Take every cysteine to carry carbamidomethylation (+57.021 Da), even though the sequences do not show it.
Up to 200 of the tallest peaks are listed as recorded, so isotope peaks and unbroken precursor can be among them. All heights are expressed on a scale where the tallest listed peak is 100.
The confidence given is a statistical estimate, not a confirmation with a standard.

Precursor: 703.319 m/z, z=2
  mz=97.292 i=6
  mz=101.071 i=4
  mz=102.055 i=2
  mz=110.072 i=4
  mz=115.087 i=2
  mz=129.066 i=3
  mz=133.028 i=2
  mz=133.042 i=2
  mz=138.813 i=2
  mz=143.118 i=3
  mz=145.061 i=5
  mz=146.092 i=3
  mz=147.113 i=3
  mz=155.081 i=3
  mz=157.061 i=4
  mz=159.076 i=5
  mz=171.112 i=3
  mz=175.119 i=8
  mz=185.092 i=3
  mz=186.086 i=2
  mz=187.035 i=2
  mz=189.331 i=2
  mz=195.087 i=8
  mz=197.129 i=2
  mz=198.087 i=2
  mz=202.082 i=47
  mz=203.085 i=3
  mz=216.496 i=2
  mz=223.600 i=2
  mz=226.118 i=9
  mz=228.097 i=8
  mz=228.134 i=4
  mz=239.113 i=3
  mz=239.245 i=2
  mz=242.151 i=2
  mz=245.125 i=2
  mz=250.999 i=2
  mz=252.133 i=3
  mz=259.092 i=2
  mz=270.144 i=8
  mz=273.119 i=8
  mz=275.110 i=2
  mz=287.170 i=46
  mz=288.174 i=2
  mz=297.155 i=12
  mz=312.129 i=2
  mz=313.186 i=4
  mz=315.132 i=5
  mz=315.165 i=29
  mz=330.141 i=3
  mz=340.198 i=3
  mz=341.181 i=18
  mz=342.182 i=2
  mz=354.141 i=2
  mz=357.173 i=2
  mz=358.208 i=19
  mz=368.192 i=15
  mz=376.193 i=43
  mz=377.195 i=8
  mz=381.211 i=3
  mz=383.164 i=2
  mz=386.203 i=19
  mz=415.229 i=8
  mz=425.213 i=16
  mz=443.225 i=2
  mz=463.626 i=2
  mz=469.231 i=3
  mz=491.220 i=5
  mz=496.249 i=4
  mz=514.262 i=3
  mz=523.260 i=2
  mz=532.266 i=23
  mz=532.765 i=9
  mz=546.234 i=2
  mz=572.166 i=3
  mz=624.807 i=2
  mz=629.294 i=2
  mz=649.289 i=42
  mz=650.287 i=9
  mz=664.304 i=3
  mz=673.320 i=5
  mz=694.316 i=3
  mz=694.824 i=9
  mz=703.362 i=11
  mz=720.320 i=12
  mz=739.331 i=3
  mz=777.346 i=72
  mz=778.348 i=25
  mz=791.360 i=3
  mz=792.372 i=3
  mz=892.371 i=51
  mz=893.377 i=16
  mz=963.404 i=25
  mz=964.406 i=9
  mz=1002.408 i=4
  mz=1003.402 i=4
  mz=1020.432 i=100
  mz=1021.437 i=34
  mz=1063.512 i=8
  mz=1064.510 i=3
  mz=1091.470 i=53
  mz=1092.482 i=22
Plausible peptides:
* SGGLAGADGAGTDGGSR - high
Modified residues: none
Calculated monoisotopic mass: 1404.6229 Da
Intensity explained: 77%
Organism: Toxoplasma gondii
Observed mass: 1404.623 Da
Order not fixed by the main ion series: S1-G2, G11-T12, G14-S16
Interpreted peaks: 101.071 [internal AG-CO], 129.066 [internal AG], 143.118 [internal GL-CO], 145.061 [b(2)], 159.076 [internal GT], 171.112 [internal GL], 175.119 [y(1)], 186.086 [internal GAG], 202.082 [b(3)], 203.085 [b(3) 13C], 228.134 [internal GGL], 242.151 [internal GLA], 245.125 [y(2)-NH3], 287.170 [a(4)], 288.174 [a(4) 13C], 297.155 [b(4)-H2O], 313.186 [internal LAGA], 315.132 [internal AGAD], 315.165 [b(4)], 358.208 [a(5)], 368.192 [b(5)-H2O], 376.193 [y(4)], 377.195 [y(4) 13C], 386.203 [b(5)], 415.229 [a(6)], 425.213 [b(6)-H2O], 443.225 [b(6)], 491.220 [y(5)], 496.249 [b(7)-H2O], 514.262 [b(7)], 546.234 [y(13)++], 629.294 [b(8)], 649.289 [y(7)], 650.287 [y(7) 13C], 694.316 [precursor-H2O++], 720.320 [y(8)], 739.331 [b(10)-H2O], 777.346 [y(9)], 778.348 [y(9) 13C], 892.371 [y(10)], 893.377 [y(10) 13C], 963.404 [y(11)], 964.406 [y(11) 13C], 1020.432 [y(12)], 1021.437 [y(12) 13C], 1091.470 [y(13)], 1092.482 [y(13) 13C]

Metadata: Source species: Toxoplasma gondii GT1. Proteolysis was carried out with trypsin. Acquisition was done on Q Exactive Plus.